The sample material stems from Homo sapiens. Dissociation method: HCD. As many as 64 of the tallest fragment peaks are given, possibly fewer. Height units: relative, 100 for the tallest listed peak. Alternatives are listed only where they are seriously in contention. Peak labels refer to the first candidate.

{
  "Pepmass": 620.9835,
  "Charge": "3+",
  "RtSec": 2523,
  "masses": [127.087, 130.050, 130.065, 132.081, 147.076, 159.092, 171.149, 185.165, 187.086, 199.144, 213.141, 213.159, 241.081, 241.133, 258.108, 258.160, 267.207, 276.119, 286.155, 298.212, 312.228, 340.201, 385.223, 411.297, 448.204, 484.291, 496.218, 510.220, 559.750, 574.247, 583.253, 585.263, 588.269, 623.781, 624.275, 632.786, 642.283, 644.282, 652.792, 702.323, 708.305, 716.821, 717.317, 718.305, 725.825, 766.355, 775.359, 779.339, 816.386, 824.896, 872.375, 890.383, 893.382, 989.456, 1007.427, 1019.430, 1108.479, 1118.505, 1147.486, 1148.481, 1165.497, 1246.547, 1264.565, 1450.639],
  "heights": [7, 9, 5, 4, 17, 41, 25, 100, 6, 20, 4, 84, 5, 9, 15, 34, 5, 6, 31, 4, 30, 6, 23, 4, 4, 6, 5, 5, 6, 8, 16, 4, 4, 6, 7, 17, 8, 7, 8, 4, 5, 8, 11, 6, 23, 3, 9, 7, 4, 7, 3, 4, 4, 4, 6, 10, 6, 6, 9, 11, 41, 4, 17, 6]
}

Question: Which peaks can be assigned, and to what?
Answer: [(147.076, "y1"), (276.119, "y2"), (448.204, "y4"), (585.263, "y5"), (642.283, "y6"), (779.339, "y7"), (893.382, "y8"), (1007.427, "y9"), (1108.479, "y10"), (1165.497, "y11"), (583.253, "y11++"), (1264.565, "y12"), (632.786, "y12++"), (1450.639, "y13"), (725.825, "y13++"), (775.359, "y14++"), (824.896, "y15++"), (213.159, "b2"), (312.228, "b3"), (411.297, "b4"), (130.050, "y1-NH3"), (258.108, "y2-H2O"), (624.275, "y6-H2O"), (1147.486, "y11-H2O"), (574.247, "y11-H2O++"), (1246.547, "y12-H2O"), (623.781, "y12-H2O++"), (716.821, "y13-H2O++"), (717.317, "y13-NH3++"), (766.355, "y14-H2O++"), (816.386, "y15-NH3++"), (185.165, "a2"), (171.149, "VV-CO internal"), (199.144, "VV internal"), (258.160, "VW-CO internal"), (286.155, "VW internal"), (298.212, "VVV internal"), (385.223, "VVW internal"), (484.291, "VVVW internal"), (159.092, "imm. W"), (1148.481, "y11-H2O 13C")]

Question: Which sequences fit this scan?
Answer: IVVVWVGTNNHGHTAEQ (prob. 99%)

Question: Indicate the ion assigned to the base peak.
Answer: At m/z 185.165 the ion is a2, which denotes the first 2 residues (IV), charge 1+, minus CO.

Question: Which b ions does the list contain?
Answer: b2, b3 and b4.

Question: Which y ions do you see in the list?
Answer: y1, y2, y4, y5, y6, y7, y8, y9, y10, y11, y12, y13, y14 and y15.

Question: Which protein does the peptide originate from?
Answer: Platelet-activating factor acetylhydrolase IB subunit alpha1 (PAFAH1B3, Q15102), residues 96 to 112.